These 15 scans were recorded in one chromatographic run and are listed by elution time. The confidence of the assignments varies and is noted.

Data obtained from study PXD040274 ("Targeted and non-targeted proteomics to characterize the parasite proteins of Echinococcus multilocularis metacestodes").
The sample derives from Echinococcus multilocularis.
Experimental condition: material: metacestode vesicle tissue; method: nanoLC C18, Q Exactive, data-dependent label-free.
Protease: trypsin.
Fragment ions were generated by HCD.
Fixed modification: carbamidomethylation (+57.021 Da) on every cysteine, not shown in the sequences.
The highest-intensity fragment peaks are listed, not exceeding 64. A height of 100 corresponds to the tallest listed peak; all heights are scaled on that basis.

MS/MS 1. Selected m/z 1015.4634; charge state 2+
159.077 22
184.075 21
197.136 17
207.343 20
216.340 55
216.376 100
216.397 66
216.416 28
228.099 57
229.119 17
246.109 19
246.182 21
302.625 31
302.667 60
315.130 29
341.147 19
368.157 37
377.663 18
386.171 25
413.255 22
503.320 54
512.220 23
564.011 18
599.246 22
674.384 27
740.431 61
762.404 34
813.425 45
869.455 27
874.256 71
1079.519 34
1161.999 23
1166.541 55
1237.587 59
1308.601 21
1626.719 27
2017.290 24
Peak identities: 1237.587 [y13] | 228.099 [b3-18] | 1166.541 [y12] | 503.320 [y5] | 1079.519 [y11] | 762.404 [y8] | 315.130 [b4-18] | 1626.719 [y18] | 386.171 [b5-18] | 246.182 [y2] | 246.109 [b3]
Best hit: SSASASSGSAASSTESGN[+0.9840]GSLVK
Confidence: favoured

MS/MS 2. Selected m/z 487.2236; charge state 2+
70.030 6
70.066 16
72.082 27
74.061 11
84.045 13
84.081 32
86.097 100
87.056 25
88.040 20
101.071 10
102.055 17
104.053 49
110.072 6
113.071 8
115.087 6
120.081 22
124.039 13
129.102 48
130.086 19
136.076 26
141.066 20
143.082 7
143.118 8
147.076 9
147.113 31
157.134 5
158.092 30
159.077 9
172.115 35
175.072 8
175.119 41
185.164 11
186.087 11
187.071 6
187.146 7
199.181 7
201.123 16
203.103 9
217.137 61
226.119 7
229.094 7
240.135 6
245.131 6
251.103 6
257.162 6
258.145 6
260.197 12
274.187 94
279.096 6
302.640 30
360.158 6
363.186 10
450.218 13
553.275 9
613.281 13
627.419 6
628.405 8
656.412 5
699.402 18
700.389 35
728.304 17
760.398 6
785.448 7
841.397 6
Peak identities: 86.097 [immonium L/I] | 217.137 [a2] | 104.053 [immonium M] | 129.102 [y1-18] | 84.081 [immonium K-17] | 147.113 [y1] | 136.076 [immonium Y] | 88.040 [immonium D] | 130.086 [y1-17] | 102.055 [immonium E] | 728.304 [y6] | 450.218 [y4] | 613.281 [y5] | 84.045 [immonium E-18] | 363.186 [y3] | 360.158 [b3] | 841.397 [y7] | 245.131 [b2] | 258.145 [y2-18]
Best hit: MLDYSSEK at M+1
Confidence: probable
Modified residues: none; Share of listed intensity explained: 43%; From protein: Innexin (inx, A0A087W211); Position in protein: 202-209; Species: Echinococcus multilocularis; Order not fixed by the main ion series: S6-E7

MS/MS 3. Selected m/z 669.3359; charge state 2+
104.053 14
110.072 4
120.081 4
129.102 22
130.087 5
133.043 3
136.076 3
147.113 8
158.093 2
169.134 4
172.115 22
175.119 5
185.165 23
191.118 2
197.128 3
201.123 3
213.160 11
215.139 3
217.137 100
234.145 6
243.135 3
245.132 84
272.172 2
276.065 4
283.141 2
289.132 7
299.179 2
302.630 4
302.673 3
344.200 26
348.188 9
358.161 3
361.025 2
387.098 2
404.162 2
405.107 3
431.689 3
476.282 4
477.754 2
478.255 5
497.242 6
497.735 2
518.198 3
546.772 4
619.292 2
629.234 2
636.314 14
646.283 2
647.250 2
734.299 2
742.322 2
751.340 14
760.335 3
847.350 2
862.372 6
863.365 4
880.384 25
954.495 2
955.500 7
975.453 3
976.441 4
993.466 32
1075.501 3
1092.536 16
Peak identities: 217.137 [a2] | 245.132 [b2] | 993.466 [y8] | 344.200 [b3] | 880.384 [y7] | 185.165 [int LV-28] | 129.102 [y1-18] | 1092.536 [y9] | 104.053 [immonium M] | 636.314 [y5] | 751.340 [y6] | 213.160 [int LV] | 348.188 [y3] | 147.113 [y1] | 289.132 [int CK] | 862.372 [y7-18] | 234.145 [y2] | 497.242 [y8^2] | 130.087 [y1-17] | 863.365 [y7-17] | 476.282 [y4] | 976.441 [y8-17] | 546.772 [y9^2] | 276.065 [int DC] | 405.107 [int EDC] | 215.139 [int IE-28] | 431.689 [y7-18^2] | 243.135 [int IE] | 358.161 [int IED] | 975.453 [y8-18] | 1075.501 [y9-17] | 133.043 [immonium C(cam)] | 404.162 [int DCK] | 387.098 [int EDC-18] | 619.292 [y5-17]
Best hit: MLVIEDCKNSK at M+1
Confidence: secure
Modified residues: only the fixed ones; Share of listed intensity explained: 82%; From protein: T-complex protein 1 subunit epsilon (EmuJ_000717700, A0A068Y534); Position in protein: 374-384; Species: Echinococcus multilocularis; Order not fixed by the main ion series: M1-L2

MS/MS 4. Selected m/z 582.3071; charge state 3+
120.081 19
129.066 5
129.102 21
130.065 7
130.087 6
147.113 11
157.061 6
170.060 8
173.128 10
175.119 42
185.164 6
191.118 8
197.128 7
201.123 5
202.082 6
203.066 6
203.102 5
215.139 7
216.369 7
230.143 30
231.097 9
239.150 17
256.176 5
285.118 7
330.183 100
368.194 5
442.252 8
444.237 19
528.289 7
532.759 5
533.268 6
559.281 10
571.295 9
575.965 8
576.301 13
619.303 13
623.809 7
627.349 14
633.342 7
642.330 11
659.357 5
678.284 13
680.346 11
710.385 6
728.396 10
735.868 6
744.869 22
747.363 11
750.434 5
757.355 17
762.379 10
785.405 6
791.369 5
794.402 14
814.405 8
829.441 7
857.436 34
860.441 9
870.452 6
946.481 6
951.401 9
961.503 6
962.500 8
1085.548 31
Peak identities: 330.183 [y5^2] | 175.119 [y1] | 857.436 [b7] | 1085.548 [b9] | 230.143 [y3^2] | 744.869 [y12^2] | 444.237 [y7^2] | 120.081 [b2-17^2] | 239.150 [b2-17] | 757.355 [y6-17] | 627.349 [b5] | 576.301 [parent-17^3] | 680.346 [y11^2] | 642.330 [y5-17] | 559.281 [y9^2] | 728.396 [b6] | 571.295 [y4-17] | 231.097 [int ET] | 442.252 [y3-17] | 575.965 [parent-18^3] | 814.405 [y13-17^2] | 829.441 [a7] | 623.809 [y10^2] | 710.385 [b6-18] | 785.405 [b13^2] | 735.868 [y12-18^2] | 659.357 [y5] | 368.194 [b3-17] | 256.176 [b2] | 203.102 [int ET-28]
Best hit: VRELETELDAEQRR at M+1
Confidence: secure
Modified residues: none; Share of listed intensity explained: 64%; From protein: Myosin heavy chain (EmuJ_000920900, A0A068YE18); Position in protein: 1804-1817; Species: Echinococcus multilocularis; Order not fixed by the main ion series: V1-R2, L8-D9, A10-E11, Q12-R13

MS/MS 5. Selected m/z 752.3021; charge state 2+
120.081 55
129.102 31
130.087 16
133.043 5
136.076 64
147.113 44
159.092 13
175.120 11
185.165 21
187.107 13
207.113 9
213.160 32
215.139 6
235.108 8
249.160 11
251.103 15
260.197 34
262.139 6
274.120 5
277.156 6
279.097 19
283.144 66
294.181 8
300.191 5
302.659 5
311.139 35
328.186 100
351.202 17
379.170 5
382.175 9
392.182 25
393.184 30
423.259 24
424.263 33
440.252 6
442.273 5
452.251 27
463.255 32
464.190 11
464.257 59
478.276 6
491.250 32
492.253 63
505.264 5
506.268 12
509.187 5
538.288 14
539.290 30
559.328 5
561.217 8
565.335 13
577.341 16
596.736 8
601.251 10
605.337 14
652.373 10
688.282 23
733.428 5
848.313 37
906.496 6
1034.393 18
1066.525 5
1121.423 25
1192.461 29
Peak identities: 283.144 [a2] | 136.076 [immonium Y] | 120.081 [immonium F] | 848.313 [y6] | 311.139 [b2] | 1192.461 [y9] | 1121.423 [y8] | 688.282 [y5] | 1034.393 [y7] | 159.092 [immonium W] | 464.190 [y3] | 175.120 [y1] | 601.251 [y4] | 382.175 [b3] | 561.217 [y8^2] | 596.736 [y9^2] | 133.043 [immonium C(cam)] | 509.187 [y7-17^2]
Best hit: FYASWCSHCER at M+1
Confidence: secure
Modified residues: only the fixed ones; Share of listed intensity explained: 33%; From protein: protein disulfide-isomerase (EmuJ_001002700, A0A068YG56); Position in protein: 47-57; Species: Echinococcus multilocularis; Order not fixed by the main ion series: F1-Y2, C9-E10

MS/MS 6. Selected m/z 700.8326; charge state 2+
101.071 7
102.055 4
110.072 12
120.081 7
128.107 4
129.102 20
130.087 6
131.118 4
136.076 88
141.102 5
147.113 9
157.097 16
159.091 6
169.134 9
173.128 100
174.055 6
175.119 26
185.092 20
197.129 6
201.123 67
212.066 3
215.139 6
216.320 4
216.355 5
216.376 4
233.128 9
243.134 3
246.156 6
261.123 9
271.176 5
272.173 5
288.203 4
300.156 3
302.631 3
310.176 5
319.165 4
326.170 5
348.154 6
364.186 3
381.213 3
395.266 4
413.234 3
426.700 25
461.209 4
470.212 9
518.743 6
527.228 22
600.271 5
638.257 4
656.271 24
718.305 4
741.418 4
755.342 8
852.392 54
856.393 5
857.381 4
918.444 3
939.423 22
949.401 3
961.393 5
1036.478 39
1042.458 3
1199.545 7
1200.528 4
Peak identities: 173.128 [a2] | 136.076 [immonium Y] | 201.123 [b2] | 852.392 [y7] | 1036.478 [y9] | 426.700 [y7^2] | 656.271 [y5] | 939.423 [y8] | 527.228 [y4] | 185.092 [int PS] | 129.102 [y1-18] | 157.097 [int PS-28] | 261.123 [int YP] | 169.134 [int PV-28] | 233.128 [int YP-28] | 147.113 [y1] | 755.342 [y6] | 1199.545 [y10] | 518.743 [y9^2] | 348.154 [int YPS] | 130.087 [y1-17] | 197.129 [int PV] | 326.170 [int PVE] | 600.271 [y10^2] | 310.176 [y2] | 461.209 [y8-18^2] | 638.257 [y5-18] | 102.055 [immonium E] | 364.186 [b3] | 381.213 [int PSPV]
Best hit: TVYPSPVEGCYK at M+1
Confidence: secure
Modified residues: only the fixed ones; Share of listed intensity explained: 77%; From protein: MAGUK p55 subfamily (EmuJ_000494200, A0A068XYY6); Position in protein: 247-258; Species: Echinococcus multilocularis; Order not fixed by the main ion series: T1-V2, G9-C10

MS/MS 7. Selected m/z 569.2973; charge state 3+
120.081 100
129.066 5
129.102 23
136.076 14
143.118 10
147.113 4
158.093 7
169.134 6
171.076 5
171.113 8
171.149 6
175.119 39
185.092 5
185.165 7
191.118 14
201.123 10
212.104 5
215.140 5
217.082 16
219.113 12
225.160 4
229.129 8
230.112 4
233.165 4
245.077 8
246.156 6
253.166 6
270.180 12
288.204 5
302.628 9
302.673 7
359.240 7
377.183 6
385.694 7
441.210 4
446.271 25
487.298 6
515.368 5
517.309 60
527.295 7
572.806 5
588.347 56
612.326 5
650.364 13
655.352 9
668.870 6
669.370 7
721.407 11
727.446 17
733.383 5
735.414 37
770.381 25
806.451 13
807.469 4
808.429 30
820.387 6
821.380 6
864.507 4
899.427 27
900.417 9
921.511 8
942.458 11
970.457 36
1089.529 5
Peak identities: 120.081 [immonium F] | 517.309 [y5] | 588.347 [y6] | 175.119 [y1] | 735.414 [y7] | 970.457 [b8] | 899.427 [b7] | 770.381 [b6] | 446.271 [y4] | 217.082 [int DE-28] | 191.118 [b3-17^2] | 806.451 [y8] | 219.113 [int AF] | 942.458 [a8] | 201.123 [int SL] | 655.352 [b5] | 229.129 [y2-17] | 245.077 [int DE] | 527.295 [b4] | 158.093 [y1-17] | 385.694 [b6^2] | 359.240 [y3] | 246.156 [y2] | 253.166 [b2-17] | 377.183 [b6-17^2] | 212.104 [int AAS-18] | 441.210 [b7-18^2] | 230.112 [int AAS]
Best hit: LRQEQDEAFAASLAR at M+1
Confidence: secure
Modified residues: none; Share of listed intensity explained: 66%; From protein: FAS associated factor 2 (EmuJ_001033500, A0A068YK11); Position in protein: 282-296; Species: Echinococcus multilocularis; Order not fixed by the main ion series: L1-E4

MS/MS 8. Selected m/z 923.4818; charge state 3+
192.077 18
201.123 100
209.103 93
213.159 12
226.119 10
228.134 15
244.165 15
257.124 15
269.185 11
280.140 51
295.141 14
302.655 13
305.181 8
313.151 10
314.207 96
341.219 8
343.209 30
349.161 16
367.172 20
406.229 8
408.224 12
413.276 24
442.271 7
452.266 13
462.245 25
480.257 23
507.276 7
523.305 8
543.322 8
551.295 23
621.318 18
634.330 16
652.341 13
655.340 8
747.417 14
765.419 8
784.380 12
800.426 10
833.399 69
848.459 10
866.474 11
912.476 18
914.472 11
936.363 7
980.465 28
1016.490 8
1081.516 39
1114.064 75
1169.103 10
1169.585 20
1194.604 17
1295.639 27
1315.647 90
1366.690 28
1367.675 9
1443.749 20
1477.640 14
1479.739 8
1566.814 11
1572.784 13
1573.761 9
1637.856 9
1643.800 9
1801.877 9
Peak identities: 201.123 [b2] | 314.207 [b3] | 1315.647 [y12] | 1114.064 [y22^2] | 343.209 [y3] | 413.276 [b4] | 1443.749 [y13] | 1169.585 [y23-18^2] | 1572.784 [y14] | 313.151 [int PGAS] | 800.426 [y7] | 226.119 [int PGA] | 1801.877 [y17] | 1643.800 [y15] | 1016.490 [y9] | 543.322 [y5] | 655.340 [y6-17] | 442.271 [y4]
Best hit: SLIVQ[+0.9840]PGASISAAEKPTTSEQETVPAR
Confidence: favoured
Next best: SLIVQPGASISAAEKPTTSEQETVPAR at M+1 (outside chance)
A deamidated peptide is hard to tell from a heavier isotope of the unmodified one.
From protein: Nucleolar protein 56 (EmuJ_000699800, A0A068Y8B1); Position in protein: 127-153; Species: Echinococcus multilocularis

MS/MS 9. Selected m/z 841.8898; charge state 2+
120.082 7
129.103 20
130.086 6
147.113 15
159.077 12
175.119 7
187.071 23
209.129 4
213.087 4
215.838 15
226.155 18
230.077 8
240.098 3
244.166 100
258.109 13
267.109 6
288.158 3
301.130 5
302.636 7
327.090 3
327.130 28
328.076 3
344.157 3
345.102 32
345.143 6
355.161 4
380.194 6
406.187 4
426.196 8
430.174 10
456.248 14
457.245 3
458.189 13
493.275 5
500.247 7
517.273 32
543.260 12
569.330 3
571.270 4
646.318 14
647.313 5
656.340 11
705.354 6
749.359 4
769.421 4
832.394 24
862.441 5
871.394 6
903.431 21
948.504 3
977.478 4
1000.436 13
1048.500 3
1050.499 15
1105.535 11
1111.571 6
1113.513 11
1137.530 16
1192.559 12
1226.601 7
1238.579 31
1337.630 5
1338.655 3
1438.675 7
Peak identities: 517.273 [y5] | 1238.579 [y11] | 327.130 [b4-18] | 832.394 [y7] | 187.071 [b2] | 903.431 [y8] | 1137.530 [y10] | 1050.499 [y9] | 646.318 [y6] | 258.109 [b3] | 159.077 [a2] | 426.196 [b5-18] | 175.119 [y1] | 500.247 [y5-17] | 120.082 [immonium F] | 345.143 [b4] | 240.098 [b3-18]
Best hit: DAASVTSFAWEPTGSR at M+1
Confidence: probable
Modified residues: none; Share of listed intensity explained: 37%; From protein: Eukaryotic translation initiation factor 3 subunit B (EmuJ_000445000, A0A068Y295); Position in protein: 417-432; Species: Echinococcus multilocularis; Order not fixed by the main ion series: D1-A2, P12-S15

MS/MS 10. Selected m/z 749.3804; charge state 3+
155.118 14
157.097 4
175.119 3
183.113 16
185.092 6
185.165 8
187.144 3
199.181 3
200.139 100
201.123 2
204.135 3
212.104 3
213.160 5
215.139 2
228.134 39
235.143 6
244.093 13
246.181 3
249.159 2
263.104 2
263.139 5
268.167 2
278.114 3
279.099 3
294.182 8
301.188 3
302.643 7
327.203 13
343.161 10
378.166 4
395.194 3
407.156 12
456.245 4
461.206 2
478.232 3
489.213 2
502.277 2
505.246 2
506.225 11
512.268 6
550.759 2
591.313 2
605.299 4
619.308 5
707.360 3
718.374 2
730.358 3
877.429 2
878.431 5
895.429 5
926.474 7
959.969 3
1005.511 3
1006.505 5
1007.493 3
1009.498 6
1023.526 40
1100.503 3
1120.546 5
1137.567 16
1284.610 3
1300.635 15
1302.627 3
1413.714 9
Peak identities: 200.139 [a2] | 1023.526 [y8] | 228.134 [b2] | 1137.567 [y9] | 1300.635 [y10] | 244.093 [int DQ] | 327.203 [b3] | 407.156 [int YDQ] | 506.225 [int VYDQ] | 343.161 [int DQV] | 1413.714 [y11] | 294.182 [y2] | 185.165 [int IV-28] | 926.474 [y7] | 235.143 [int VY-28] | 512.268 [y8^2] | 1009.498 [y16^2] | 185.092 [int PS] | 263.139 [int VY] | 1006.505 [y8-17] | 213.160 [int IV] | 878.431 [y14^2] | 1120.546 [y9-17] | 605.299 [b5] | 456.245 [int DQVL] | 378.166 [int VYD] | 157.097 [int PS-28] | 707.360 [y11^2] | 1005.511 [y8-18] | 959.969 [y15^2] | 1302.627 [b11-17] | 279.099 [int YD] | 278.114 [int YN] | 212.104 [int NP]
Best hit: NIVYDQVLYNPPSRYEFK at M+1
Confidence: secure
Modified residues: none; Share of listed intensity explained: 78%; From protein: 1,4-alpha-glucan branching enzyme (EmuJ_000239850, A0A087W1Q2); Position in protein: 158-175; Species: Echinococcus multilocularis; Order not fixed by the main ion series: N1-I2, Q6-V7, P12-E16, F17-K18

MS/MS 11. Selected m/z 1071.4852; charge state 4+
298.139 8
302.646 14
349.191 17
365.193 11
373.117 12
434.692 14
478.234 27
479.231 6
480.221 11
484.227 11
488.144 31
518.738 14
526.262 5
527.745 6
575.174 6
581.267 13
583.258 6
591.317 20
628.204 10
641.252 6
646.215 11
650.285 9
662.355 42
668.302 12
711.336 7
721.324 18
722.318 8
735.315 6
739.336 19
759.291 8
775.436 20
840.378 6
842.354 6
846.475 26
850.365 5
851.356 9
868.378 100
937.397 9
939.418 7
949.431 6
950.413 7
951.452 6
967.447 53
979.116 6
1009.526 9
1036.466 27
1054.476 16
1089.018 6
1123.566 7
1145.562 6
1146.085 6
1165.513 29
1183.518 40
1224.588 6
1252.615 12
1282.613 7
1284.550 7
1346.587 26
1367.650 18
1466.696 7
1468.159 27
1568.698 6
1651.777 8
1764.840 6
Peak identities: 868.378 [b8] | 967.447 [b9] | 662.355 [y6] | 1183.518 [b11] | 488.144 [int PDCD] | 1165.513 [b11-18] | 478.234 [y4] | 1468.159 [y27^2] | 1036.466 [b10-18] | 1346.587 [b12] | 846.475 [y8] | 775.436 [y7] | 591.317 [y5] | 739.336 [b7] | 721.324 [b7-18] | 1367.650 [y12] | 349.191 [y3] | 1054.476 [b10] | 434.692 [b8^2] | 518.738 [b10-18^2] | 581.267 [b5] | 668.302 [b6] | 373.117 [int PDC] | 1252.615 [y11] | 646.215 [int PDCDSA] | 484.227 [b9^2] | 480.221 [b4] | 365.193 [b3] | 650.285 [b6-18] | 851.356 [b8-17] | 1009.526 [y9] | 722.318 [b13^2] | 1651.777 [y15] | 1466.696 [y13] | 711.336 [a7] | 950.413 [b9-17] | 1123.566 [y10] | 840.378 [a8] | 949.431 [b9-18] | 527.745 [b10^2] | 1224.588 [y23^2] | 1145.562 [y21^2] | 575.174 [int PDCDS] | 1089.018 [y20^2] | 583.258 [b11-18^2] | 979.116 [y27^3] | 850.365 [b8-18]
Best hit: NLHDTSAEVSEYPDCDSAITSSHLNAVDENYAIAIEMAK at M+2
Confidence: secure
Modified residues: only the fixed ones; Share of listed intensity explained: 87%; From protein: Spectrin beta chain (EmuJ_000849000, A0A068YF82); Position in protein: 793-831; Species: Echinococcus multilocularis; Order not fixed by the main ion series: N1-H3, D14-D16, S17-A18, T20-L24, N25-A26, M37-K39

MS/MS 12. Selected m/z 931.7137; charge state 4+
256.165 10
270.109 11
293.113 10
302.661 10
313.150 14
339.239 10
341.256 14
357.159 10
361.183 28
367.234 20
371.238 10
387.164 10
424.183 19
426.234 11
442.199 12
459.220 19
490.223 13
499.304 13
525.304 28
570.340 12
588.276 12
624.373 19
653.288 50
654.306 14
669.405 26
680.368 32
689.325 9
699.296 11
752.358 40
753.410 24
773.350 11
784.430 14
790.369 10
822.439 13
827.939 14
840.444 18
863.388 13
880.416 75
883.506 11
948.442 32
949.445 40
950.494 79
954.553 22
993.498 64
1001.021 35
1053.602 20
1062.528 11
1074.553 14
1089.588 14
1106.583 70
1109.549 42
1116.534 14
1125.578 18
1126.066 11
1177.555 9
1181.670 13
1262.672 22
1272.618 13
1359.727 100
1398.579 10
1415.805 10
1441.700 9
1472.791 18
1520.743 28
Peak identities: 950.494 [y19^2] | 1109.549 [b11] | 1001.021 [y20^2] | 525.304 [b5] | 669.405 [y7] | 753.410 [b7] | 954.553 [y10] | 1053.602 [y11] | 624.373 [b6] | 840.444 [b8] | 1472.791 [y15] | 784.430 [y8] | 313.150 [int PSQ] | 827.939 [y17-17^2] | 1074.553 [y21^2] | 1181.670 [y12] | 822.439 [b8-18] | 1272.618 [b12] | 499.304 [y5] | 570.340 [y6] | 426.234 [int PSQL] | 270.109 [int PDG] | 883.506 [y9] | 371.238 [y3] | 357.159 [int PMQ] | 256.165 [a3]
Best hit: VPSQLVESPDGYEATFTPMQAGPHQVAVDVAGAPVR at M+3
Confidence: secure
Modified residues: none; Share of listed intensity explained: 36%; From protein: Filamin (EmuJ_000716400, A0A068YBP2); Position in protein: 1029-1064; Species: Echinococcus multilocularis; Order not fixed by the main ion series: V1-L5, P9-G11, E13-T15, P18-A21, G22-H24, G32-A33, P34-R36

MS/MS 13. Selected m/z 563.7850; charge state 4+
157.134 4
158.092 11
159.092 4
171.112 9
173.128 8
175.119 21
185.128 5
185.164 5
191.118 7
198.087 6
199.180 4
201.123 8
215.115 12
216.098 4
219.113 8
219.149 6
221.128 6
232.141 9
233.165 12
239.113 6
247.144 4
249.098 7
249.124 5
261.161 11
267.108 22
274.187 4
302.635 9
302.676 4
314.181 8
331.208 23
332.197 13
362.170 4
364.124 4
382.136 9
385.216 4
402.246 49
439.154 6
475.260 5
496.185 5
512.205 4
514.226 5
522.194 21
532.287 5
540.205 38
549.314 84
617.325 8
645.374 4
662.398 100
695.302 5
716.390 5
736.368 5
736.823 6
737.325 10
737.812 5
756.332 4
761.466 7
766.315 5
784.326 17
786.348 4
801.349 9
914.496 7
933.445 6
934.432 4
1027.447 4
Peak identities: 662.398 [y6] | 549.314 [y5] | 402.246 [y4] | 540.205 [b5] | 331.208 [y3] | 267.108 [b2] | 522.194 [b5-18] | 175.119 [y1] | 784.326 [b7] | 332.197 [int LFA] | 215.115 [y2-17] | 233.165 [int LF-28] | 158.092 [y1-17] | 261.161 [int LF] | 737.325 [b13-18^2 M+1] | 171.112 [int AV] | 382.136 [b3] | 232.141 [y2] | 201.123 [int TV] | 173.128 [int TV-28] | 219.113 [int FA] | 314.181 [y3-17] | 761.466 [y7] | 191.118 [int FA-28] | 249.098 [b2-18] | 239.113 [a2] | 221.128 [int TF-28] | 439.154 [b4] | 736.823 [b13-18^2] | 198.087 [int NT-18] | 695.302 [b12^2] | 736.368 [int PFKDTF] | 249.124 [int TF] | 514.226 [b9^2] | 766.315 [b7-18] | 532.287 [y5-17] | 385.216 [y4-17] | 364.124 [b3-18] | 216.098 [int NT] | 645.374 [y6-17] | 1027.447 [b9] | 756.332 [a7]
Best hit: HEDGTPFKDTFNTVLFAVGR at M+1
Confidence: secure
Modified residues: none; Share of listed intensity explained: 84%; From protein: thioredoxin-disulfide reductase (NADPH) (EmuJ_000222300, A0A087W1F1); Position in protein: 337-356; Species: Echinococcus multilocularis; Order not fixed by the main ion series: H1-E2, P6-F7, K8-D9, T10-N12

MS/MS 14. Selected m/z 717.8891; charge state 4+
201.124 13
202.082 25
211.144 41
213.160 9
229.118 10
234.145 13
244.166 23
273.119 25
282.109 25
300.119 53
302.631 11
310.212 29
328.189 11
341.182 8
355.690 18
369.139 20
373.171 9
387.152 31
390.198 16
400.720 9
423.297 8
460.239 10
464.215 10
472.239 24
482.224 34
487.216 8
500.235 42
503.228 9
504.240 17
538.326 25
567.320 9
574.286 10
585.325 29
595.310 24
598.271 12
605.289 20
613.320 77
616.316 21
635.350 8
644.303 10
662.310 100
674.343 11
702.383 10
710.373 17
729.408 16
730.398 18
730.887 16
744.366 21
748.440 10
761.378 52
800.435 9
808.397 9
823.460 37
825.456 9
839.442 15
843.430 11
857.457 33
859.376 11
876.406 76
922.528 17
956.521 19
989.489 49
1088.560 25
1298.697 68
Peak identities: 662.310 [y6] | 613.320 [int PSDSLL] | 876.406 [y8] | 1298.697 [y12] | 300.119 [int PSD] | 761.378 [y7] | 989.489 [y9] | 500.235 [int PSDSL] | 211.144 [int LP] | 857.457 [b9] | 387.152 [int PSDS] | 310.212 [int PIV] | 1088.560 [y10] | 282.109 [int PSD-18] | 273.119 [int GTN] | 538.326 [int PIVID] | 616.316 [b6] | 605.289 [y5] | 956.521 [b10] | 504.240 [y4] | 390.198 [y3] | 839.442 [b9-18] | 201.124 [int SL] | 859.376 [y8-17] | 328.189 [int VID] | 229.118 [int ID] | 644.303 [y6-18] | 800.435 [b8] | 213.160 [int IV] | 373.171 [y3-17] | 423.297 [int LPIV] | 487.216 [y4-17] | 341.182 [int GVPS]
Best hit: LALCTGLAGVPSDSLLPIVIDVGTNNEK at M+2
Confidence: secure
Modified residues: only the fixed ones; Share of listed intensity explained: 66%; From protein: Malic enzyme (EmuJ_001145700, A0A068YNF1); Position in protein: 238-265; Species: Echinococcus multilocularis; Order not fixed by the main ion series: L1-G6, L7-A8, P11-L16, P17-I18, N26-K28

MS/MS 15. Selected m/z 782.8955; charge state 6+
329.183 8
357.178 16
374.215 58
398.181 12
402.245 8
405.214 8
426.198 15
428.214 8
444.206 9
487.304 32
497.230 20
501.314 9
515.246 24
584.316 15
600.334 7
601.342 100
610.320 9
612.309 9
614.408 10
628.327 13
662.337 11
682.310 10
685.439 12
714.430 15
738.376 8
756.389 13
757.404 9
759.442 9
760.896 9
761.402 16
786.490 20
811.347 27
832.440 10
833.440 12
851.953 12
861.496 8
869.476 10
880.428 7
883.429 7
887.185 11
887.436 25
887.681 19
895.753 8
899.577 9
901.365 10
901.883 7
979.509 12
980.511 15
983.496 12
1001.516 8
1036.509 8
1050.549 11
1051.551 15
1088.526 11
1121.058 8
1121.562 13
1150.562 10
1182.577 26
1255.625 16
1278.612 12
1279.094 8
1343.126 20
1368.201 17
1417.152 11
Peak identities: 601.342 [y5] | 374.215 [y3] | 487.304 [y4] | 1182.577 [y29^3] | 515.246 [b6] | 497.230 [b6-18] | 1368.201 [y23^2] | 357.178 [int AGLD] | 1255.625 [y21^2] | 584.316 [y5-17] | 714.430 [y6] | 426.198 [b5-18] | 756.389 [b8] | 1121.562 [y18^2 M+1] | 628.327 [b7] | 398.181 [int PWN] | 851.953 [y14^2] | 869.476 [b9] | 682.310 [int PWNFH] | 444.206 [b5] | 610.320 [b7-18] | 405.214 [int QIY] | 1121.058 [y18^2] | 329.183 [b4] | 428.214 [int DAIQ] | 738.376 [b8-18] | 861.496 [y7] | 600.334 [a7]
Best hit: SAGLDAIQIYIPWNFHEPKPGDYLFDNERDVVEFINLAQR at M+2
Confidence: favoured
Next best: SAGLDAIQIYIPWN[+0.9840]FHEPKPGDYLFDNERDVVEFINLAQR at M+1 (outside chance)
A deamidated peptide is hard to tell from a heavier isotope of the unmodified one.
From protein: Beta-galactosidase (EmuJ_000741700, A0A068Y5S4); Position in protein: 118-157; Species: Echinococcus multilocularis